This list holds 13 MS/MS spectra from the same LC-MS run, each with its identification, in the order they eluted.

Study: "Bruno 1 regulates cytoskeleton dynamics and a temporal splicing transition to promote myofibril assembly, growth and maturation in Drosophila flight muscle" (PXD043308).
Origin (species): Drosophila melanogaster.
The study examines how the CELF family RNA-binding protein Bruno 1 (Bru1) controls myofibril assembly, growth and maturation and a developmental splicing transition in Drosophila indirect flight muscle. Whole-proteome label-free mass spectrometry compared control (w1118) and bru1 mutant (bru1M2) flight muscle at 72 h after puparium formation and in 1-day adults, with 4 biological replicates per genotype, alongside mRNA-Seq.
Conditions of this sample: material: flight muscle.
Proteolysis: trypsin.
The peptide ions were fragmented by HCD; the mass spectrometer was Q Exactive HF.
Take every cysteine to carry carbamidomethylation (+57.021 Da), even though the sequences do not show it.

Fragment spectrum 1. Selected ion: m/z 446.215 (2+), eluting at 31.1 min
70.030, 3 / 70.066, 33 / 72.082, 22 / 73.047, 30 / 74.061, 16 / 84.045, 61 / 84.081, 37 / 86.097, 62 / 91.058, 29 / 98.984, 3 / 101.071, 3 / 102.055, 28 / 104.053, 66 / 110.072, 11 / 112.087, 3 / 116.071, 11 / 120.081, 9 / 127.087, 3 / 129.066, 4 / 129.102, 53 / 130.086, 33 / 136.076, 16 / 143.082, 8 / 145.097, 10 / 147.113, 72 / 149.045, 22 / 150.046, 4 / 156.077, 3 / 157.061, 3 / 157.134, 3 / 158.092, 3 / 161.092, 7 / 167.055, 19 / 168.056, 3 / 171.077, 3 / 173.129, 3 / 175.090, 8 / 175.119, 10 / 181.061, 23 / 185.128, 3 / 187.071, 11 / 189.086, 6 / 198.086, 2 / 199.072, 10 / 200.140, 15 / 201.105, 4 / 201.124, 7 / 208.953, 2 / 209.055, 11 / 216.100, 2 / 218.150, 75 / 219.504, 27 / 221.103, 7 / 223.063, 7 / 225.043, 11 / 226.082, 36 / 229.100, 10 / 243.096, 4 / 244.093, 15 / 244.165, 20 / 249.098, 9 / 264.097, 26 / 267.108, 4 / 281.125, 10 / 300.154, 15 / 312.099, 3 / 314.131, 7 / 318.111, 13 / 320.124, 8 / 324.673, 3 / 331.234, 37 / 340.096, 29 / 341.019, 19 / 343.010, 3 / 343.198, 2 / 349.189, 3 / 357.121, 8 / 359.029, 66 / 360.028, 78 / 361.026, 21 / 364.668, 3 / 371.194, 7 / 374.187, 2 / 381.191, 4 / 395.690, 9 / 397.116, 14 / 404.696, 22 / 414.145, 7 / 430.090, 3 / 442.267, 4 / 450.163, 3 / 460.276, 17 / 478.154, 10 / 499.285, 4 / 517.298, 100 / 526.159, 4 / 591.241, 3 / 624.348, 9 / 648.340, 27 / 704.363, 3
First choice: ENMGELAK - secure
Annotation: 84.05 [Imm-E-H2O] | 84.08 [Imm-K-NH3] | 86.10 [Imm-L/I] | 102.06 [a1] | 104.05 [Imm-M] | 129.10 [y1-H2O] | 130.09 [y1-NH3] | 147.11 [y1] | 200.14 [y2-H2O] | 201.12 [y2-NH3] | 216.10 [a2] | 218.15 [y2] | 226.08 [b2-H2O] | 244.09 [b2] | 300.15 [int(GEL)] | 318.11 [int(MGE)] | 324.67 [y6(2+)] | 331.23 [y3] | 357.12 [b3-H2O] | 371.19 [int(GELA)] | 414.15 [b4-H2O] | 442.27 [y4-H2O] | 460.28 [y4] | 499.29 [y5-H2O] | 517.30 [y5] | 648.34 [y6]

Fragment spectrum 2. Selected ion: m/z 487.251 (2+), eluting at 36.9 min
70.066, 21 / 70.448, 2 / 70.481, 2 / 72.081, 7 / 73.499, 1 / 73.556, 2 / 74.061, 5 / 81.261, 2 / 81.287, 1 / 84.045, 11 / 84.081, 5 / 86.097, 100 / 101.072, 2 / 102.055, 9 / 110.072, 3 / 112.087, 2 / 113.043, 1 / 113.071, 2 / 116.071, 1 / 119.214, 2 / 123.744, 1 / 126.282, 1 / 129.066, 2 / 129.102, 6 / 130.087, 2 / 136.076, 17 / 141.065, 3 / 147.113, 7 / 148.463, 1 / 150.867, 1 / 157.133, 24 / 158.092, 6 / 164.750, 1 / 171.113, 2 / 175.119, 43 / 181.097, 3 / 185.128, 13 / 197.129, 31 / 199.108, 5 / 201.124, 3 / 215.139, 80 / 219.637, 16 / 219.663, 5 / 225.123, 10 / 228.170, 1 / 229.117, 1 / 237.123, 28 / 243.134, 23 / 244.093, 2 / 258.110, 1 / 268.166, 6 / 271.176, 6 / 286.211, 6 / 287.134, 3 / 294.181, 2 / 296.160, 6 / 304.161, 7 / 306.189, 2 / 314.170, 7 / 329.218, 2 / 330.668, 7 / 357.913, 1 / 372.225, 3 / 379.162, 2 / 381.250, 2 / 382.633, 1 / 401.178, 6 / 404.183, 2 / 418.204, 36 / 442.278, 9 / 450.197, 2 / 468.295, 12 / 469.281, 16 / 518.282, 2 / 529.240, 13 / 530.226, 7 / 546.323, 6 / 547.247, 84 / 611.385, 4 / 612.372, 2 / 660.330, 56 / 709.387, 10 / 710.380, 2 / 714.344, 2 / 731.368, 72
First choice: ELALENER - secure
Annotation: 84.05 [Imm-E-H2O] | 86.10 [Imm-L/I] | 102.06 [a1] | 112.09 [Imm-R-NH3] | 157.13 [int(LA-CO)] | 158.09 [y1-NH3] | 175.12 [y1] | 185.13 [int(LA)] | 215.14 [a2] | 225.12 [b2-H2O] | 243.13 [b2] | 244.09 [int(EN)] | 287.13 [y2-NH3] | 296.16 [b3-H2O] | 304.16 [y2] | 314.17 [b3] | 330.67 [y5(2+)] | 401.18 [y3-NH3] | 418.20 [y3] | 529.24 [y4-H2O] | 547.25 [y4] | 660.33 [y5] | 714.34 [y6-NH3] | 731.37 [y6]

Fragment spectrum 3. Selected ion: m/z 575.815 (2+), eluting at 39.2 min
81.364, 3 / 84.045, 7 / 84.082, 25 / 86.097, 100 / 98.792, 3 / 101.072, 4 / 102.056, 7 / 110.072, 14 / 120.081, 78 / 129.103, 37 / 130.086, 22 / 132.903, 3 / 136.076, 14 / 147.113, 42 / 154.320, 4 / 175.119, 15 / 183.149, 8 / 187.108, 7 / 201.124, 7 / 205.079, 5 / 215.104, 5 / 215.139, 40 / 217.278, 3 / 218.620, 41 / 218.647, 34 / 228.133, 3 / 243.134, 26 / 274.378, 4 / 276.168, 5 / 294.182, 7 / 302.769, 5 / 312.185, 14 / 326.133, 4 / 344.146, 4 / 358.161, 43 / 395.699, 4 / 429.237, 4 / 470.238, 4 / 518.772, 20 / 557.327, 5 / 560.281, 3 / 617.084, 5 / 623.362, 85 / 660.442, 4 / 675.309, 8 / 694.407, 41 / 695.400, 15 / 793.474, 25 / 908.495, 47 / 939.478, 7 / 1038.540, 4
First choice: LEDVAPHLTR - secure
Annotation: 84.05 [Imm-E-H2O] | 86.10 [Imm-L/I] | 102.06 [Imm-E] | 110.07 [Imm-H] | 175.12 [y1] | 187.11 [int(DV-CO)] | 215.10 [int(DV)] | 215.14 [a2] | 243.13 [b2] | 276.17 [y2] | 312.19 [y5(2+)] | 326.13 [int(EDV-H2O)] | 344.15 [int(EDV)] | 358.16 [b3] | 623.36 [y5] | 793.47 [y7] | 908.50 [y8]

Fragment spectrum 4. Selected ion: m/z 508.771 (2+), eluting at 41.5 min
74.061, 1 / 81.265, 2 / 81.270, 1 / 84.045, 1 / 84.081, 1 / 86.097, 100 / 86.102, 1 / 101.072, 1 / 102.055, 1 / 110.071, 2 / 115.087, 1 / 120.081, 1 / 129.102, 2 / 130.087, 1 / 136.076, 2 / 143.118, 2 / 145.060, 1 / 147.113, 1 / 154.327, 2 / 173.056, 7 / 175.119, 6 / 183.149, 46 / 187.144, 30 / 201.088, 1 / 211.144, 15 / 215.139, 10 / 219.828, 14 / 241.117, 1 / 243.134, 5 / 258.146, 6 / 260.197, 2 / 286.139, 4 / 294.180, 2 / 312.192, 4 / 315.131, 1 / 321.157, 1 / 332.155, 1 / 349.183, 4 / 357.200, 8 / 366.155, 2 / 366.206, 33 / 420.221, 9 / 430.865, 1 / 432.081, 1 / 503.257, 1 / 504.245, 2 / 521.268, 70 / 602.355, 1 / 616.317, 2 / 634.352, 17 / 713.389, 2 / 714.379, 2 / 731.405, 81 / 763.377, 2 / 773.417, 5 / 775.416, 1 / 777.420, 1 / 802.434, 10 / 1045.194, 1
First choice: DGLPITASSR - secure
Annotation: 74.06 [Imm-T] | 86.10 [Imm-L/I] | 145.06 [a2] | 173.06 [b2] | 175.12 [y1] | 183.15 [int(LP-CO)] | 187.14 [int(IT-CO)] | 211.14 [int(LP)] | 215.14 [int(IT)] | 258.15 [a3] | 286.14 [b3] | 294.18 [int(PIT-H2O)] | 312.19 [int(PIT)] | 332.16 [y3-NH3] | 349.18 [y3] | 357.20 [y7-H2O(2+)] | 366.21 [y7(2+)] | 420.22 [y4] | 503.26 [y5-H2O] | 504.25 [y5-NH3] | 521.27 [y5] | 634.35 [y6] | 713.39 [y7-H2O] | 714.38 [y7-NH3] | 731.41 [y7]

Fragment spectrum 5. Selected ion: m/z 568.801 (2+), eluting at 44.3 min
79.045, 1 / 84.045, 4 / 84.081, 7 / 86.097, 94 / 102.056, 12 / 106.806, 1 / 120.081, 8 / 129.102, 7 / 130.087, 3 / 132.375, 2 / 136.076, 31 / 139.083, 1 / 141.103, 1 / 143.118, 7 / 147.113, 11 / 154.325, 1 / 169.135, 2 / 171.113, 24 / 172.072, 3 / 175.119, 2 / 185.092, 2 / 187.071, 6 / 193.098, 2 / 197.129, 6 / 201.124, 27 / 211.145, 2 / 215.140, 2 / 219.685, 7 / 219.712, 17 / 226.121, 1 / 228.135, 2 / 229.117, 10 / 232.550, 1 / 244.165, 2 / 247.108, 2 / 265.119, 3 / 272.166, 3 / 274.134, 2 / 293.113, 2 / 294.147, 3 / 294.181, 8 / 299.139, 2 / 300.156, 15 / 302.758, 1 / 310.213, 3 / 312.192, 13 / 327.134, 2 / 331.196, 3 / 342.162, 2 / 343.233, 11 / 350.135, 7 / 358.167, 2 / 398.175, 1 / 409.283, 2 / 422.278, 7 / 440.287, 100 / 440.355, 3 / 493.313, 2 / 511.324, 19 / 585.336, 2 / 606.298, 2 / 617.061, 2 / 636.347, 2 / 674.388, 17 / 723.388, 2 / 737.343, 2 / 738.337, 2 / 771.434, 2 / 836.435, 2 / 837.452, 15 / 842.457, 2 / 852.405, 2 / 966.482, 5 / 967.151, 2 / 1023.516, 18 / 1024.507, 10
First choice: IGEYYAPPVK - secure
Annotation: 84.05 [Imm-E-H2O] | 84.08 [Imm-K-NH3] | 86.10 [Imm-L/I] | 102.06 [Imm-E] | 129.10 [y1-H2O] | 130.09 [y1-NH3] | 136.08 [Imm-Y] | 143.12 [a2] | 147.11 [y1] | 169.14 [int(PV-CO)] | 171.11 [b2] | 187.07 [int(GE)] | 197.13 [int(PV)] | 265.12 [int(EY-CO)] | 293.11 [int(EY)] | 294.18 [int(PPV)] | 299.14 [int(YY-CO)] | 300.16 [b3] | 327.13 [int(YY)] | 343.23 [y3] | 350.14 [int(GEY)] | 422.28 [y4-H2O] | 440.29 [y4] | 511.32 [y5] | 674.39 [y6] | 837.45 [y7] | 1023.52 [y9]

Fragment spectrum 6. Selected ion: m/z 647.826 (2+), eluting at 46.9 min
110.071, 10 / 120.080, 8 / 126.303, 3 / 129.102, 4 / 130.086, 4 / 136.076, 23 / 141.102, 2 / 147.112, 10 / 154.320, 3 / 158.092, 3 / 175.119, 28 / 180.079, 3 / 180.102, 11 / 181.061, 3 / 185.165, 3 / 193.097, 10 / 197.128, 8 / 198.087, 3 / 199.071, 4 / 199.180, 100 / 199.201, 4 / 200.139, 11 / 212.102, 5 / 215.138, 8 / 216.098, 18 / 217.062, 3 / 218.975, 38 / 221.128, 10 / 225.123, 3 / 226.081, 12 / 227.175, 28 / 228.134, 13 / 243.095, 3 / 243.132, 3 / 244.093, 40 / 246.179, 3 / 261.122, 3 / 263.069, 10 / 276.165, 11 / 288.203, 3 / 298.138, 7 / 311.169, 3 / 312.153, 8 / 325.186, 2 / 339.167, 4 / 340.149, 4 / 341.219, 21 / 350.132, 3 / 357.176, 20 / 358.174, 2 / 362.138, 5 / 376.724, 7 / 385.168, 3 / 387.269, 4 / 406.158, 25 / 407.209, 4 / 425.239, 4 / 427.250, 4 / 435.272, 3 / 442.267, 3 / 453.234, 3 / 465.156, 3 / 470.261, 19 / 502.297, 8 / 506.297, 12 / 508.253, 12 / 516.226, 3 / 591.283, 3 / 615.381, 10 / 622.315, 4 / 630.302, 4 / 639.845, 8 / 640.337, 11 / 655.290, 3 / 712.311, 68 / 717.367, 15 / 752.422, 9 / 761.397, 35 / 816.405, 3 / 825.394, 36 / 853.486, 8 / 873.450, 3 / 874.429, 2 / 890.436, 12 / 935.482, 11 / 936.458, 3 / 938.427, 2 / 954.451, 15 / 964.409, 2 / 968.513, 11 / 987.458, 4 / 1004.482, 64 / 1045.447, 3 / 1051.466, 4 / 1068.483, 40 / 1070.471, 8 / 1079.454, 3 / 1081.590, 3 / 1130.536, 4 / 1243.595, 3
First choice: LINEIGM[Oxidation]TMTR - secure
Annotation: 158.09 [y1-NH3] | 175.12 [y1] | 199.18 [a2] | 227.18 [b2] | 276.17 [y2] | 339.17 [int(INE-H2O)] | 341.22 [b3] | 357.18 [int(INE)] | 407.21 [y3] | 442.27 [a4] | 453.23 [b4-NH3] | 470.26 [b4] | 508.25 [y4] | 591.28 [y10(2+)] | 655.29 [y5] | 712.31 [y6] | 761.40 [y7-CH4SO] | 825.39 [y7] | 890.44 [y8-CH4SO] | 954.45 [y8] | 1004.48 [y9-CH4SO] | 1051.47 [y9-NH3] | 1068.48 [y9]

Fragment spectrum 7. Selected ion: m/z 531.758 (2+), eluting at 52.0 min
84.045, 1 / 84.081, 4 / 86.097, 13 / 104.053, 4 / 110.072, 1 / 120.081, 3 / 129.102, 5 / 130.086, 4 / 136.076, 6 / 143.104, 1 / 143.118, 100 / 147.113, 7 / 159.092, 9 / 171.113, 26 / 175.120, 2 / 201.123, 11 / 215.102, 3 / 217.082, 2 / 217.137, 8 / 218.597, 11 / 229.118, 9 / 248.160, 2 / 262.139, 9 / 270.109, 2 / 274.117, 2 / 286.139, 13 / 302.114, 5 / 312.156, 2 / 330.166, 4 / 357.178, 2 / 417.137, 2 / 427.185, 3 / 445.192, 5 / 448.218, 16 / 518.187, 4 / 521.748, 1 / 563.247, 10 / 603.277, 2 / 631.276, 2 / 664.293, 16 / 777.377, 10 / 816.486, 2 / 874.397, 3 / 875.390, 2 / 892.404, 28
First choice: AVDLTDWDK - secure
Annotation: 84.08 [Imm-K-NH3] | 86.10 [Imm-L/I] | 129.10 [y1-H2O] | 130.09 [y1-NH3] | 143.12 [a2] | 147.11 [y1] | 159.09 [Imm-W] | 171.11 [b2] | 201.12 [int(DL-CO)] | 215.10 [int(VD)] | 217.08 [int(TD)] | 229.12 [int(DL)] | 262.14 [y2] | 274.12 [int(DW-CO)] | 286.14 [b3] | 302.11 [int(DW)] | 312.16 [int(DLT-H2O)] | 330.17 [int(DLT)] | 417.14 [int(DWD)] | 445.19 [int(DLTD)] | 448.22 [y3] | 518.19 [int(TDWD)] | 563.25 [y4] | 664.29 [y5] | 777.38 [y6] | 874.40 [y7-H2O] | 892.40 [y7]

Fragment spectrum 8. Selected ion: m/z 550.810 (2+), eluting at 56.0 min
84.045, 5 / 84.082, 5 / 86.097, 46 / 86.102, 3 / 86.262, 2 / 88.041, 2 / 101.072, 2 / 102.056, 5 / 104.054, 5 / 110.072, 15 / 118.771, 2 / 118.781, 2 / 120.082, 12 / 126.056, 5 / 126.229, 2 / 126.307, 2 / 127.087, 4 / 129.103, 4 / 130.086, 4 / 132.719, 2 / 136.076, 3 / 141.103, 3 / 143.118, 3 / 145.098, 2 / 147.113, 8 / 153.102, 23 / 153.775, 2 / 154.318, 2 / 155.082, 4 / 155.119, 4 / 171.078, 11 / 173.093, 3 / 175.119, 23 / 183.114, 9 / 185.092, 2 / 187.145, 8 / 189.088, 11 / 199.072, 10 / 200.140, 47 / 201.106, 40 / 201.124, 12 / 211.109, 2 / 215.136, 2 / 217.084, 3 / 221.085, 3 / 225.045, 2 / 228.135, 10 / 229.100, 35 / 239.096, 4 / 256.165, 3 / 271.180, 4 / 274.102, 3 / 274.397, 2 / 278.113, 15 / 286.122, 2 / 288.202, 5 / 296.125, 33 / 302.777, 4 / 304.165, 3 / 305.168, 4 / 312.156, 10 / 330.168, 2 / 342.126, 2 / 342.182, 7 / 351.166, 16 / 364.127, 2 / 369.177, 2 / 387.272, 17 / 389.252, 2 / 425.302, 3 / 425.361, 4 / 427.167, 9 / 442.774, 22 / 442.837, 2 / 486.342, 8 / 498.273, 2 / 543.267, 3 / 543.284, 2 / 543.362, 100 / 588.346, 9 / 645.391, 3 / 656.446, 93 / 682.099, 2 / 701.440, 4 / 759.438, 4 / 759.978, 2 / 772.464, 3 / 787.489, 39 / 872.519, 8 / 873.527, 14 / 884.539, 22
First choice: ESPMLGVVLR - secure
Annotation: 84.05 [Imm-E-H2O] | 86.10 [Imm-L/I] | 102.06 [a1] | 104.05 [Imm-M] | 175.12 [y1] | 185.09 [int(SP)] | 189.09 [a2] | 199.07 [b2-H2O] | 201.11 [int(PM-CO)] | 217.08 [b2] | 229.10 [int(PM)] | 256.17 [int(GVV)] | 271.18 [y2-NH3] | 288.20 [y2] | 296.13 [b3-H2O] | 387.27 [y3] | 427.17 [b4-H2O] | 442.77 [y8(2+)] | 486.34 [y4] | 498.27 [int(PMLGV)] | 543.36 [y5] | 656.45 [y6] | 787.49 [y7] | 884.54 [y8]
Likely also present: DLTALQATIR [z=2] - 330.17 [b3] | 389.25 [y3] | 588.35 [y5] | 772.46 [y7]

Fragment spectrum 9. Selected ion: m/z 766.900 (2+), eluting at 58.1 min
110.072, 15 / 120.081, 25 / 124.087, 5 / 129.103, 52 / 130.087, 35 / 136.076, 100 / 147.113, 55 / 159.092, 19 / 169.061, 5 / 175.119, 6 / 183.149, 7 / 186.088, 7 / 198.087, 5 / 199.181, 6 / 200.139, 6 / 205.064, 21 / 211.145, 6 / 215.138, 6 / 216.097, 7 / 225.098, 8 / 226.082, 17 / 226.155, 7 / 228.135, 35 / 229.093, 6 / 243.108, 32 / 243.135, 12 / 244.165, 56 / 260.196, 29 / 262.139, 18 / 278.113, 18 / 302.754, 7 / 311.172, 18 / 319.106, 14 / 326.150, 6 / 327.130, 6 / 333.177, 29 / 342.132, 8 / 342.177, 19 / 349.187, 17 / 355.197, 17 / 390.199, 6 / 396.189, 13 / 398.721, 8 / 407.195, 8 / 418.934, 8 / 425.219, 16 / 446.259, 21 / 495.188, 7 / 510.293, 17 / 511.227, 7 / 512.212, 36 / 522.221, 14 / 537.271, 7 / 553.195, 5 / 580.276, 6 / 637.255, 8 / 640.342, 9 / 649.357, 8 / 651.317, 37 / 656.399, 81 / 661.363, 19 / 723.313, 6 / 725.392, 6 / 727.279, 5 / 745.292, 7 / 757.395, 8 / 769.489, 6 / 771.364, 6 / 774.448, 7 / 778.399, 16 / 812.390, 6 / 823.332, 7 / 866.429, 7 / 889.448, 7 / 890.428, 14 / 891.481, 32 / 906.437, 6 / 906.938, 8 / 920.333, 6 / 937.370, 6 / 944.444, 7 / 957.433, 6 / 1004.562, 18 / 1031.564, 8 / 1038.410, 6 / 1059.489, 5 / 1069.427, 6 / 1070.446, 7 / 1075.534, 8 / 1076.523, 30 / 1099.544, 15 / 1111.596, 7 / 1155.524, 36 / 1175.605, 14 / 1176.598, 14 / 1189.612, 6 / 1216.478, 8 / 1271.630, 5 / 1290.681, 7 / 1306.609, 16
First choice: QNTNAILELYEPK - secure
Annotation: 129.10 [y1-H2O] | 130.09 [y1-NH3] | 136.08 [Imm-Y] | 147.11 [y1] | 225.10 [b2-H2O] | 226.08 [b2-NH3] | 226.16 [y2-H2O] | 243.11 [b2] | 244.17 [y2] | 326.15 [b3-H2O] | 327.13 [b3-NH3] | 355.20 [y3-H2O] | 511.23 [b5-H2O] | 512.21 [b5-NH3] | 649.36 [y5] | 778.40 [y6] | 866.43 [b8-H2O] | 891.48 [y7] | 1004.56 [y8] | 1271.63 [b11-H2O] | 1290.68 [y11]

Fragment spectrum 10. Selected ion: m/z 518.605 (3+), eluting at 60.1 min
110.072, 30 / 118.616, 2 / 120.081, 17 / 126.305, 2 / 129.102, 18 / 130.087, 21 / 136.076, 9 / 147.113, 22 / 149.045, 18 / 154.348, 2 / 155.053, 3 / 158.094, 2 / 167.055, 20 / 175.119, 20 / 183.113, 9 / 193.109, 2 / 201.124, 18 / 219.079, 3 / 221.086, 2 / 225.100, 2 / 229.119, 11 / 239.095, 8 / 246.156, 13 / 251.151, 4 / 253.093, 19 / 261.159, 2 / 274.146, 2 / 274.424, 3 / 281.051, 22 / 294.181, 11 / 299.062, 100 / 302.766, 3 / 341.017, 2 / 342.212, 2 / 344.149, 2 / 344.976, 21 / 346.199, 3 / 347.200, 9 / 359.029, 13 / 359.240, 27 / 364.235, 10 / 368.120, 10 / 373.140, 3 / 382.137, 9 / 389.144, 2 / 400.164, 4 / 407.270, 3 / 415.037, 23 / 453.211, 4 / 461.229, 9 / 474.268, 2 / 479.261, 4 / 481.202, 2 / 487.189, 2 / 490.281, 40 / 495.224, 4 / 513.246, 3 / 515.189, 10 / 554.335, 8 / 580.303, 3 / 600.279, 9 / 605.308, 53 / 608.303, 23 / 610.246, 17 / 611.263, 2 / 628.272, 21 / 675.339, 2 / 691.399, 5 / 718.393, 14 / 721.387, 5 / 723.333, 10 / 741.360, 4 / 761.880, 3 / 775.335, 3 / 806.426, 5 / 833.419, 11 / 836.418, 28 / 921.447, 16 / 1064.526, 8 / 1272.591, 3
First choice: ILHDEIDLDMLAR - secure
Annotation: 110.07 [Imm-H] | 158.09 [y1-NH3] | 175.12 [y1] | 246.16 [y2] | 342.21 [y3-NH3] | 359.24 [y3] | 364.24 [b3] | 382.14 [int(HDE)] | 479.26 [b4] | 490.28 [y4] | 605.31 [y5] | 608.30 [b5] | 718.39 [y6] | 721.39 [b6] | 833.42 [y7] | 836.42 [b7] | 1064.53 [b9]

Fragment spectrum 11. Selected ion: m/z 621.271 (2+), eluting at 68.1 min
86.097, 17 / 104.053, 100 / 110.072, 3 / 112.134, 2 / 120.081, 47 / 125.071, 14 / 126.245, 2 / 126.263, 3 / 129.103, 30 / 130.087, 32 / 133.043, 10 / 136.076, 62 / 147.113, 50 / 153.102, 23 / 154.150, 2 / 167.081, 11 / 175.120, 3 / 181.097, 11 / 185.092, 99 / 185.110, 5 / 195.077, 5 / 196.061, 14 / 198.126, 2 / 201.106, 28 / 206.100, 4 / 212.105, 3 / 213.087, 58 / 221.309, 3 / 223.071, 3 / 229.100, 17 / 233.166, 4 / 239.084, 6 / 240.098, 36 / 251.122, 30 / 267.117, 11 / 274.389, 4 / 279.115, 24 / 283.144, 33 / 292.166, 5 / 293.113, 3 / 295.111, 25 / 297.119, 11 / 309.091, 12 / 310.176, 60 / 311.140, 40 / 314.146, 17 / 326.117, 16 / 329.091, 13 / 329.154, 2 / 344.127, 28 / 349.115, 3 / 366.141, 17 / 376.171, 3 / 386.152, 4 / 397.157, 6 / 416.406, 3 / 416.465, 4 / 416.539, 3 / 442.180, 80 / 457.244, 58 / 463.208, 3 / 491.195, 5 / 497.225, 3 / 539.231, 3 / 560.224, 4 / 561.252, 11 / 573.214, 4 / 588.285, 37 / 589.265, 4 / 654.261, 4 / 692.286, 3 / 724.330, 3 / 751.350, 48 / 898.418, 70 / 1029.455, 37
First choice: DPMFYMFYK - secure
Annotation: 104.05 [Imm-M] | 120.08 [Imm-F] | 129.10 [y1-H2O] | 130.09 [y1-NH3] | 136.08 [Imm-Y] | 147.11 [y1] | 185.09 [a2] | 195.08 [b2-H2O] | 201.11 [int(PM-CO)] | 213.09 [b2] | 229.10 [int(PM)] | 251.12 [int(MF-CO)] | 267.12 [int(YM-CO)] | 279.12 [int(MF)] | 283.14 [int(FY-CO)] | 292.17 [y2-H2O] | 295.11 [int(YM)] | 310.18 [y2] | 311.14 [int(FY)] | 326.12 [b3-H2O] | 344.13 [b3] | 376.17 [int(PMF)] | 442.18 [int(MFY)] | 457.24 [y3] | 491.20 [b4] | 539.23 [int(PMFY)] | 588.29 [y4] | 654.26 [b5] | 751.35 [y5] | 898.42 [y6] | 1029.46 [y7]

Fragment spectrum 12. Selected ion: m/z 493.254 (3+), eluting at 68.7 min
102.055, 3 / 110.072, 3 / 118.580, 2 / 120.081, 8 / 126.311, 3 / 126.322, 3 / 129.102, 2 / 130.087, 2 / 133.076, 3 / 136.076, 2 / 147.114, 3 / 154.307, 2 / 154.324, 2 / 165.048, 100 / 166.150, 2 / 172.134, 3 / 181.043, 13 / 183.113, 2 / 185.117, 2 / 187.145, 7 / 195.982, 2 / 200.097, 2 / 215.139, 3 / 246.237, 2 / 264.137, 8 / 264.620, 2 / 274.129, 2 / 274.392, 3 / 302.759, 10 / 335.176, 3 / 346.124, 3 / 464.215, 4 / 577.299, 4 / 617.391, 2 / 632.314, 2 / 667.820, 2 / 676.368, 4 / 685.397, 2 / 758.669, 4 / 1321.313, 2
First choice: TLTDELEVIEGMK - probable
Annotation: 102.06 [Imm-E] | 129.10 [y1-H2O] | 130.09 [y1-NH3] | 147.11 [y1] | 187.15 [a2] | 215.14 [b2] | 335.18 [y3] | 464.22 [y4] | 577.30 [y5] | 632.31 [y11(2+)] | 676.37 [y6]

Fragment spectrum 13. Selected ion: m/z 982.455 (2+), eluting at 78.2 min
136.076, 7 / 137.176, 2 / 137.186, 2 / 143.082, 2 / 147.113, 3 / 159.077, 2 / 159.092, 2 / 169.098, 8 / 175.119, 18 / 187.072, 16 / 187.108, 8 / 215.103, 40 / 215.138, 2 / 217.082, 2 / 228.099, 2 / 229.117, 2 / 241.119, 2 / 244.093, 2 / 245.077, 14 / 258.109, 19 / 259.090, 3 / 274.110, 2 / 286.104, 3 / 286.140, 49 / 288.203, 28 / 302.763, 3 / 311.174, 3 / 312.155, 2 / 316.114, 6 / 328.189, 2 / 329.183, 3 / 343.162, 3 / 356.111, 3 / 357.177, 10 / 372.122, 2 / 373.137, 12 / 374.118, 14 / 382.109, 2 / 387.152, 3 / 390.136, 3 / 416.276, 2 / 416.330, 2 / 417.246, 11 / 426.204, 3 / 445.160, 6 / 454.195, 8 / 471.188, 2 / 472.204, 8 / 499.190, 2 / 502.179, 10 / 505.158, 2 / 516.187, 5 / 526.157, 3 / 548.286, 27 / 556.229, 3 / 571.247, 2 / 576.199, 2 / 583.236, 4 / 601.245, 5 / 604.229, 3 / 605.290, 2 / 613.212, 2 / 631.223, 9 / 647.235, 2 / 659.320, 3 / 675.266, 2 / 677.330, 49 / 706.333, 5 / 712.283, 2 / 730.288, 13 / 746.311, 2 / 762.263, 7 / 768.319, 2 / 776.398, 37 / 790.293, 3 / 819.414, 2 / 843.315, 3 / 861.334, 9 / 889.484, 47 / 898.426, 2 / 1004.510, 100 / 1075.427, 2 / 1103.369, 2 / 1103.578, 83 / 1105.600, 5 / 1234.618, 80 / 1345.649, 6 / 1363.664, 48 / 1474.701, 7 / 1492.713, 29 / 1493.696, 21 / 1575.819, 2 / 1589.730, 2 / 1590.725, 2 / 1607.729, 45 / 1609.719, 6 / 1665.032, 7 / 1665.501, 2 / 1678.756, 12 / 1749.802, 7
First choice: VDAADEEMVDLVEMEIR - secure
Annotation: 143.08 [int(AA)] | 159.08 [int(DA-CO)] | 175.12 [y1] | 187.07 [int(DA)] | 187.11 [a2] | 215.10 [b2] | 217.08 [int(DE-CO)] | 229.12 [int(DL)] | 245.08 [int(DE)] | 258.11 [int(DAA)] | 259.09 [int(EE)] | 286.14 [b3] | 288.20 [y2] | 316.11 [int(ADE)] | 328.19 [int(VDL)] | 329.18 [a4] | 356.11 [int(DEE-H2O)] | 357.18 [b4] | 372.12 [int(EEM-H2O)] | 373.14 [int(DAAD)] | 374.12 [int(DEE)] | 387.15 [int(AADE)] | 390.14 [int(EEM)] | 417.25 [y3] | 445.16 [int(ADEE)] | 454.20 [b5-H2O] | 472.20 [b5] | 505.16 [int(DEEM)] | 548.29 [y4] | 583.24 [b6-H2O] | 601.25 [b6] | 659.32 [y5-H2O] | 677.33 [y5] | 712.28 [b7-H2O] | 730.29 [b7] | 776.40 [y6] | 843.32 [b8-H2O] | 861.33 [b8] | 889.48 [y7] | 1004.51 [y8] | 1075.43 [b10] | 1103.58 [y9] | 1234.62 [y10] | 1345.65 [y11-H2O] | 1363.66 [y11] | 1474.70 [y12-H2O] | 1492.71 [y12] | 1589.73 [y13-H2O] | 1590.73 [y13-H2O+i] | 1607.73 [y13] | 1678.76 [y14] | 1749.80 [y15]